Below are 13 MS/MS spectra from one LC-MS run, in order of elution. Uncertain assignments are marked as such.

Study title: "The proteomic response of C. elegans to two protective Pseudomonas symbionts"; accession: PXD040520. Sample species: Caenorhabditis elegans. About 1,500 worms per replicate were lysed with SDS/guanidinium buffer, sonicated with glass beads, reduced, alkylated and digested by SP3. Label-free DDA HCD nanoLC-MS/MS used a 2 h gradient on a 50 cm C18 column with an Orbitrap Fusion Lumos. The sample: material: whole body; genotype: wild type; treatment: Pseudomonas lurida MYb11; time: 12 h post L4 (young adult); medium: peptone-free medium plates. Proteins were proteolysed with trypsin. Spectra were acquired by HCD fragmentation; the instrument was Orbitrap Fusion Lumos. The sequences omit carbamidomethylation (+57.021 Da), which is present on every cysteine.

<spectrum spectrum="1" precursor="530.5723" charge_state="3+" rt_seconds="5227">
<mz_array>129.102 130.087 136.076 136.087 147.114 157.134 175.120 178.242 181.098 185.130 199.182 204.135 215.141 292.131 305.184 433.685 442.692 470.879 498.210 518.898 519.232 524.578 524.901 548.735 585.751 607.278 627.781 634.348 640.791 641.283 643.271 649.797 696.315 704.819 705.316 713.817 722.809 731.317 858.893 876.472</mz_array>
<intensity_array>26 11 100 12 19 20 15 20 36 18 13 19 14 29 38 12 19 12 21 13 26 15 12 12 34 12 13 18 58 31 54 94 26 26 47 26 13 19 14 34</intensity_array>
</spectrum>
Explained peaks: 147.114 [y1], 204.135 [y2], 305.184 [y3], 442.692 [y8++], 649.797 [y12++], 713.817 [y13++], 292.131 [b2], 129.102 [y1-H2O], 130.087 [y1-NH3], 433.685 [y8-H2O++], 498.210 [y9-H2O++], 548.735 [y10-H2O++], 640.791 [y12-H2O++], 641.283 [y12-NH3++], 704.819 [y13-H2O++], 705.316 [y13-NH3++], 524.578 [precursor-H2O+++], 524.901 [precursor-NH3+++], 157.134 [internal AL-CO], 185.130 [internal AL], 215.141 [internal LT], 136.076 [imm(Y)]
Match: YQALTEPSELDTGK with a calcium ion in place of two protons (+37.947 Da); the site is not settled, tentative, 40% or other, tentative, 60%

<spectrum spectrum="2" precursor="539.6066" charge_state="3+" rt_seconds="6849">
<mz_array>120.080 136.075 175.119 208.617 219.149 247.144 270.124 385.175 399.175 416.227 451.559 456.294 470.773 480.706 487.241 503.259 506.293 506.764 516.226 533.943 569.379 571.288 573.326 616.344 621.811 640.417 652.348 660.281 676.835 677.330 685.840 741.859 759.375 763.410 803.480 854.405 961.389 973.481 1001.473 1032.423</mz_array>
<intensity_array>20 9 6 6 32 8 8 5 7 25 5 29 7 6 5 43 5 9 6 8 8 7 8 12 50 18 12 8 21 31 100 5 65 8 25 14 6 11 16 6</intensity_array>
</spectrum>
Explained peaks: 175.119 [y1], 416.227 [y4], 208.617 [y4++], 503.259 [y5], 616.344 [y6], 763.410 [y7], 571.288 [y10++], 621.811 [y11++], 685.840 [y12++], 759.375 [y13++], 247.144 [b2], 854.405 [b7], 1001.473 [b8], 676.835 [y12-H2O++], 677.330 [y12-NH3++], 219.149 [a2], 973.481 [a8], 120.080 [imm(F)]
Match: VFQTEVQFISPSGR with a sodium ion in place of a proton (+21.982 Da) (unlocalised), fairly confident, 90%
Protein match: 5C820 (pud-3, G5EEV5)

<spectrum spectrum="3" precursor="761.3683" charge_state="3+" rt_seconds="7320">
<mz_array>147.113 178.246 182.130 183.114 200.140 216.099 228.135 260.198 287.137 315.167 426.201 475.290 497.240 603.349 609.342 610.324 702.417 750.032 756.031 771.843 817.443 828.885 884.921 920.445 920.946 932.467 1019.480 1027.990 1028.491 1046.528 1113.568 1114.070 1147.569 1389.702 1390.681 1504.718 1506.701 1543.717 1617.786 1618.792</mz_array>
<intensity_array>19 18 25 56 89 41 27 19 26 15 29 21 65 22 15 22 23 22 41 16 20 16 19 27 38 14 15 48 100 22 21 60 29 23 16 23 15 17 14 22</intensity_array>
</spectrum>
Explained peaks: 147.113 [y1], 260.198 [y2], 475.290 [y4], 603.349 [y5], 702.417 [y6], 817.443 [y7], 932.467 [y8], 1046.528 [y9], 1147.569 [y10], 1389.702 [y12], 771.843 [y13++], 884.921 [y15++], 920.445 [y16++], 1027.990 [y18++], 228.135 [b2], 315.167 [b3], 1028.491 [y9-H2O], 1019.480 [y18-NH3++], 426.201 [b4-NH3], 497.240 [b5-NH3], 609.342 [b6-H2O], 610.324 [b6-NH3], 200.140 [a2], 216.099 [internal SQ], 287.137 [internal SQA], 920.946 [y16++ isotope]
Match: QVSQALIDLETNDDVQSQLK + a potassium ion in place of a proton (+37.956 Da) (site open), fairly confident, 90%
Protein match: Small ribosomal subunit protein eS7 (rps-7, Q23312)

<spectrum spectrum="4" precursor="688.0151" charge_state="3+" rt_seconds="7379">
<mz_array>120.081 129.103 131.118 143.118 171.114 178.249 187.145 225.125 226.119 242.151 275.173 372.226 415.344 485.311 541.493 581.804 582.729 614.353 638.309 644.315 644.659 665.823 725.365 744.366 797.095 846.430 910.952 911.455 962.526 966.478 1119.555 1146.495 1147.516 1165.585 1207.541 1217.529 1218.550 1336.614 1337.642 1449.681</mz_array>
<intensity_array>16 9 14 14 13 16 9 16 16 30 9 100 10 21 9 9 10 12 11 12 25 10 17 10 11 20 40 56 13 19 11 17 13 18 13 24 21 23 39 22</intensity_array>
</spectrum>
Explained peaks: 275.173 [y2], 372.226 [y3], 485.311 [y4], 614.353 [y5], 1165.585 [y10], 725.365 [y13++], 846.430 [y15++], 910.952 [y16++], 242.151 [b2], 129.103 [y1-H2O], 966.478 [y17-NH3++], 225.125 [b2-NH3], 911.455 [y16++ isotope]
Match: IQEELANVAEESIEIPQK and a sodium ion in place of a proton (+21.982 Da), position not fixed by the fragments, tentative, 40% or other, tentative, 60%

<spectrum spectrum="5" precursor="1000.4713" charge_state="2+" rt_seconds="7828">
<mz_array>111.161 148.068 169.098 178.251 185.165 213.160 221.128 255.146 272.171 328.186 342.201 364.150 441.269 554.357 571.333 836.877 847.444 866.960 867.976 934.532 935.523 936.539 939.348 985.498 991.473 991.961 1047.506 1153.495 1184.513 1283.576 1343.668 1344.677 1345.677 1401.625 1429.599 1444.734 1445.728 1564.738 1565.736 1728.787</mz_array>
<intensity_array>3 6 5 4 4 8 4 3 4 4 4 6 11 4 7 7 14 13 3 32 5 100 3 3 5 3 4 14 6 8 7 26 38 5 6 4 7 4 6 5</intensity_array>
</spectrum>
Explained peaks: 272.171 [y2], 571.333 [y4], 847.444 [y6], 836.877 [y14++], 328.186 [b3], 1153.495 [b11], 1429.599 [b13], 255.146 [y2-NH3], 991.473 [precursor-H2O++], 991.961 [precursor-NH3++]
Match: VVEQGTSSEVDFEWIPR, carrying a sodium ion in place of a proton (+21.982 Da) at an undetermined site, tentative, 40% or other, tentative, 60%

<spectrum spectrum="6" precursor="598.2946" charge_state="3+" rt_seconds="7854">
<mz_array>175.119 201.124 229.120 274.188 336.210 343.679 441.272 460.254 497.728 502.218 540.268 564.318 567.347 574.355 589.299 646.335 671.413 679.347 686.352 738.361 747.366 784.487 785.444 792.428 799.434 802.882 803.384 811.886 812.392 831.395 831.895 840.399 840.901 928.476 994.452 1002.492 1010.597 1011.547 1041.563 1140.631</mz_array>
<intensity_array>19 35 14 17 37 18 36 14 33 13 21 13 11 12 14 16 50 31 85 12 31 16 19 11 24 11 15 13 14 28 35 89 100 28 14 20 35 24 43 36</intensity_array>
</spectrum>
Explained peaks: nothing assigned
Match: unknown

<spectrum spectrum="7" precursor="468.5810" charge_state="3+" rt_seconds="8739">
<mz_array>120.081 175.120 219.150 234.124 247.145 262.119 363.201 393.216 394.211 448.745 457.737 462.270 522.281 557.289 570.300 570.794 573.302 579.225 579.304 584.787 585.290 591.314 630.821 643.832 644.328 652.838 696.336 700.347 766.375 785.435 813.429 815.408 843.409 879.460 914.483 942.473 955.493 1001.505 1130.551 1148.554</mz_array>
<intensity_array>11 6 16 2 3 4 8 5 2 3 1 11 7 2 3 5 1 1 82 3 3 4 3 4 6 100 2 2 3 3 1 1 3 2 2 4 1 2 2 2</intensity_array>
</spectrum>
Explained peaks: nothing assigned
Match: unidentified

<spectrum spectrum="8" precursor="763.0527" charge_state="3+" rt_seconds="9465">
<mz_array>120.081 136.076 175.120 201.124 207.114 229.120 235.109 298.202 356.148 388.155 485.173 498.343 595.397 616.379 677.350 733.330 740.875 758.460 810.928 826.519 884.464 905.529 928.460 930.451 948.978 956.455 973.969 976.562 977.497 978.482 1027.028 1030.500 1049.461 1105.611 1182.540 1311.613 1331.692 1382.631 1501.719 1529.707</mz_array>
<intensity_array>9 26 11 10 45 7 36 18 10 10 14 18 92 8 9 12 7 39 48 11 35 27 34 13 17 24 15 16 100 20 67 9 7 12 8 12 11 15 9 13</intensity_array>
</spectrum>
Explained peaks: 175.120 [y1], 498.343 [y4], 595.397 [y5], 298.202 [y5++], 758.460 [y6], 905.529 [y7], 976.562 [y8], 1105.611 [y9], 677.350 [y11++], 810.928 [y14++], 884.464 [y15++], 948.978 [y16++], 977.497 [y17++], 1027.028 [y18++], 235.109 [b2], 1182.540 [b11], 1382.631 [b13], 1529.707 [b14], 207.114 [a2], 120.081 [imm(F)], 136.076 [imm(Y)]
Match: AYVGEFPGIPEEAFYPPIIR plus a sodium ion in place of a proton (+21.982 Da), site not determined, fairly confident, 90%
Protein match: Uterine Lumin Expressed/locailized (ule-3, Q18947)

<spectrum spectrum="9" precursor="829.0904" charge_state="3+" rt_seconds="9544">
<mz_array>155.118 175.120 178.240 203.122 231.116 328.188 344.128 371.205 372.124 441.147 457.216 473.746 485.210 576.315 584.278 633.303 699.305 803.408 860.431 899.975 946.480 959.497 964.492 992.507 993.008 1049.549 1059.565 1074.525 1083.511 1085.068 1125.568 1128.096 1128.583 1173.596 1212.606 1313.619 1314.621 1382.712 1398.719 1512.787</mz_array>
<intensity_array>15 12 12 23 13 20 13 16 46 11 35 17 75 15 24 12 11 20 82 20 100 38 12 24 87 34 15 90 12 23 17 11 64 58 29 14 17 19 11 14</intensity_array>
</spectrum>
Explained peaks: 175.120 [y1], 576.315 [y6], 946.480 [y9], 473.746 [y9++], 1059.565 [y10], 992.507 [y18++], 1128.096 [y21++], 231.116 [b2], 1313.619 [b12], 203.122 [a2], 1314.621 [b12 isotope]
Match: VMSALGEYLNVNILPCIGGTSVR + a sodium ion in place of a proton (+21.982 Da) (site open), tentative, 40% or other, tentative, 60%

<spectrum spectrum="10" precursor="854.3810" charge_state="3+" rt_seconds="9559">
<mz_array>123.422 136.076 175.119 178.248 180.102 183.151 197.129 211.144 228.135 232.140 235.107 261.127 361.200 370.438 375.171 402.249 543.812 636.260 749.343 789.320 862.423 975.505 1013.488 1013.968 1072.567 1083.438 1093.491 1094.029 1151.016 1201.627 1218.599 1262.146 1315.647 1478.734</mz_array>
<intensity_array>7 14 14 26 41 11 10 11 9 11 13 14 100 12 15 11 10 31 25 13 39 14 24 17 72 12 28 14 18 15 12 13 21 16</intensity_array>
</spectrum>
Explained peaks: 175.119 [y1], 361.200 [y2], 636.260 [y4], 749.343 [y5], 375.171 [y5++], 862.423 [y6], 975.505 [y7], 1072.567 [y8], 1201.627 [y9], 1315.647 [y10], 1478.734 [y11], 1013.488 [y16++], 1093.491 [y17++], 1151.016 [y18++], 261.127 [b2], 1083.438 [b9], 197.129 [b2-CH4SO], 183.151 [internal PL-CO], 211.144 [internal PL], 136.076 [imm(Y)]
Match: IM(ox)DCPADLIYNEPLLICDWR with a potassium ion in place of a proton (+37.956 Da) (unlocalised), fairly confident, 90%
Protein match: Chondroitin proteoglycan-2 (cpg-2, P41996)

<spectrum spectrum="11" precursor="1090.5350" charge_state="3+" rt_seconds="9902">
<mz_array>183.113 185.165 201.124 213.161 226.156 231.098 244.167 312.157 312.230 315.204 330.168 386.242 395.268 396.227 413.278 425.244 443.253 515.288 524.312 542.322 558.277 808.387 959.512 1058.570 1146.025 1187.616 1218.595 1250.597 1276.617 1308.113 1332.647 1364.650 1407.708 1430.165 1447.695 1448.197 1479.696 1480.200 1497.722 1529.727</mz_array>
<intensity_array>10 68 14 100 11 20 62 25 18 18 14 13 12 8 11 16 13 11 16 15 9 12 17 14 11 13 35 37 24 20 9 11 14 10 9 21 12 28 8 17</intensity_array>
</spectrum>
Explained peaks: 244.167 [y2], 315.204 [y3], 386.242 [y4], 515.288 [y5], 959.512 [y9], 1058.570 [y10], 1187.616 [y11], 1407.708 [y13], 1250.597 [y23++], 1308.113 [y24++], 1364.650 [y25++], 1479.696 [y27++], 213.161 [b2], 312.230 [b3], 413.278 [b4], 542.322 [b5], 226.156 [y2-H2O], 1218.595 [y23-CH4SO++], 1332.647 [y25-CH4SO++], 1447.695 [y27-CH4SO++], 395.268 [b4-H2O], 524.312 [b5-H2O], 185.165 [a2], 183.113 [internal VT-H2O], 201.124 [internal VT], 231.098 [internal TE], 312.157 [internal VTE-H2O], 330.168 [internal VTE], 396.227 [internal PINA], 443.253 [internal IVTE], 1448.197 [y27-CH4SO++ isotope], 1480.200 [y27++ isotope]
Match: VIVTEIDPINALQAAM(ox)EGYEVTTLEEAAPK with a potassium ion in place of a proton (+37.956 Da); the site is not settled, doubtful, 35% or other, leaning, 65%

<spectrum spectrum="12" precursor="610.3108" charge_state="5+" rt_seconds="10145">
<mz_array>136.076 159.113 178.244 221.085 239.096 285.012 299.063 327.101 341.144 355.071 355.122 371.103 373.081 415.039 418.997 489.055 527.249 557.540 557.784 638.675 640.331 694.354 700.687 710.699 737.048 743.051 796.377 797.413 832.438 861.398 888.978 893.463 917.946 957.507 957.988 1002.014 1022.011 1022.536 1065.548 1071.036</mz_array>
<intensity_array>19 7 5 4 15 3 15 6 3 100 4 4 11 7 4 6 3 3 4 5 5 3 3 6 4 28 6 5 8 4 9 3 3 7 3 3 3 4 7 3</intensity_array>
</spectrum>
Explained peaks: 832.438 [y15++], 888.978 [y16++], 957.507 [y17++], 638.675 [y17+++], 1065.548 [y19++], 710.699 [y19+++], 743.051 [y20+++], 797.413 [y21+++], 861.398 [b15++], 917.946 [b16++], 527.249 [b5-H2O], 640.331 [b6-H2O], 159.113 [a2], 136.076 [imm(Y)]
Match: SVQETLYPSEHIADLLIQLAQSPLSEK with a calcium ion in place of two protons (+37.947 Da); the site is not settled, tentative, 40% or other, tentative, 60%

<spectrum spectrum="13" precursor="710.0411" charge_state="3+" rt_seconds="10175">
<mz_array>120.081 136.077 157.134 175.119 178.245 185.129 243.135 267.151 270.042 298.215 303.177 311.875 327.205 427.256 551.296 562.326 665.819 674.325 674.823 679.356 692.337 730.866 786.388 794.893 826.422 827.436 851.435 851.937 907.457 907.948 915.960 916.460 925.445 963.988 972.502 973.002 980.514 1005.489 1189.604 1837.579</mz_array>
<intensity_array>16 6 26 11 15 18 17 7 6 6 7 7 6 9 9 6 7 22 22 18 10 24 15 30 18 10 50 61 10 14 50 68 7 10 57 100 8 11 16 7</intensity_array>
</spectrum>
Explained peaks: 175.119 [y1], 303.177 [y2], 551.296 [y4], 679.356 [y5], 826.422 [y6], 674.325 [y11++], 730.866 [y12++], 794.893 [y13++], 851.435 [y14++], 915.960 [y15++], 972.502 [y16++], 185.129 [b2], 298.215 [b3], 427.256 [b4], 1189.604 [b11], 786.388 [y13-NH3++], 907.457 [y15-NH3++], 963.988 [y16-NH3++], 157.134 [a2], 243.135 [internal LE], 120.081 [imm(F)], 674.823 [y11++ isotope], 851.937 [y14++ isotope], 916.460 [y15++ isotope], 973.002 [y16++ isotope]
Match: ALLELQLGAEELFQTFQR + a sodium ion in place of a proton (+21.982 Da) (site open), fairly confident, 90%
Protein match: Elongation factor 2 (eef-2, P29691)